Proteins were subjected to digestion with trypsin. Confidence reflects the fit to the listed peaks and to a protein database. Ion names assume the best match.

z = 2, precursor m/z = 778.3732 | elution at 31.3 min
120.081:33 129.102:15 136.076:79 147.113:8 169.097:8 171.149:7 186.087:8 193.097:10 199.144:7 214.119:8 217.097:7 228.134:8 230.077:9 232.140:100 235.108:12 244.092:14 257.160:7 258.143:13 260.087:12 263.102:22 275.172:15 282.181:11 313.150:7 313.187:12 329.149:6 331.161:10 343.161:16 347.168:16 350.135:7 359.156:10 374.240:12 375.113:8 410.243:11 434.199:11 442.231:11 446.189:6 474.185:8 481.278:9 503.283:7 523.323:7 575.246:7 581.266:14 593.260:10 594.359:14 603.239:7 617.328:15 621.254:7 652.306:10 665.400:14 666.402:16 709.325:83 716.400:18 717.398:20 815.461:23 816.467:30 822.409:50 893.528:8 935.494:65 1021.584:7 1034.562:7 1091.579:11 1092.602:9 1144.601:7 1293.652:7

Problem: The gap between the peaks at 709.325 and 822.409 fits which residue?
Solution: The difference is 113.084, which corresponds to leucine or isoleucine (L/I), residue mass 113.084.

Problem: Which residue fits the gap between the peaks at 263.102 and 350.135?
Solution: The peaks are 87.033 apart, matching serine (S) with residue mass 87.032.

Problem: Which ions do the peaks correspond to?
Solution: y2 = 232.140 | y3 = 347.168 | y4 = 434.199 | y5 = 581.266 | y6 = 652.306 | y7 = 709.325 | y8 = 822.409 | y9 = 935.494 | y10 = 1034.562 | y11 = 1091.579 | y13 = 1293.652 | b2 = 263.102 | b3 = 350.135 | b6 = 621.254 | b6-H2O = 603.239 | a2 = 235.108 | a6 = 593.260 | internal-SDG = 260.087 | internal-SDGV = 359.156 | internal-DSDG = 375.113 | Imm-F = 120.081

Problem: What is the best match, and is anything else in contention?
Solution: FDSDGVLLGAFSN[Deamidated]GR 99%

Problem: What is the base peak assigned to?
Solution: Assignment for m/z 232.140: y2, i.e. the last 2 residues (GR), charge 1+.

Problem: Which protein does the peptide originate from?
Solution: Flagellar hook protein FlgE (flgE, P50610, Helicobacter pylori), residues 608 to 622.

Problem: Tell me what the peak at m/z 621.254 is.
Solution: The annotation at m/z 621.254 is b6, which stands for the first 6 residues (FDSDGV), charge 1+.